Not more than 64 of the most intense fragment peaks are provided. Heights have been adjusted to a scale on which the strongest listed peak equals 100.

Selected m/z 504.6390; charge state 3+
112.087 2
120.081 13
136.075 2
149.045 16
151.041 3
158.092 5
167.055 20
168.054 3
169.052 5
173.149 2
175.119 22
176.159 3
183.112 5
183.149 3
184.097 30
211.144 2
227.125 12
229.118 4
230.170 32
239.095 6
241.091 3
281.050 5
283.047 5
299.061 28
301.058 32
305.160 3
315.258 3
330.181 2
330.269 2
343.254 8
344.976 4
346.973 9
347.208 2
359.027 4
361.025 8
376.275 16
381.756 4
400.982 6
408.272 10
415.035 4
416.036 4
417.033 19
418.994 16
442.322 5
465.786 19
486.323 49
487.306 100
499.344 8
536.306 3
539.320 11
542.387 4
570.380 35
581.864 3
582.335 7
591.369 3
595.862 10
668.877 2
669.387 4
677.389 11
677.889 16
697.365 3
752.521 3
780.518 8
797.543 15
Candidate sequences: {"(tmt)-LK(tmt)DDFLFR": 0.99}
PTMs: a TMT 6/10/11-plex tag on the N-terminus and a TMT 6/10/11-plex tag on K2
Elemental formula: C66[13C]8H116N14[15N]2O17
Calculated mass: 1510.8913 Da
Precursor mass error: +2.5 ppm
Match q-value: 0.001
Source protein: NYN domain-containing protein (DQK91_09150, A0A6P1ZKG8)
Species: Oceanidesulfovibrio marinus
Precursor neutral mass: 1510.895 Da
Order taken from the database: K2-D3
Fragment ions: y1+ (175.119), y4+ (582.335), y5+ (697.365), b1+ (343.254), b3++ (408.272), b4++ (465.786), b5++ (539.320), b6++ (595.862), y1-NH3+ (158.092), y2-NH3+ (305.160), a1+ (315.258), imm(R-NH3) (112.087), imm(F) (120.081), cleaved tag (230.170)

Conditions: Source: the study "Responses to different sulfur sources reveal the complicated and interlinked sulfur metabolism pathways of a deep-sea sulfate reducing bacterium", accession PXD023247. Biological source: Oceanidesulfovibrio marinus. The sample: run type: fraction series; strain: CS1; material: cells. The sample was digested using trypsin. Instrument = Q Exactive Plus; fragmentation = HCD.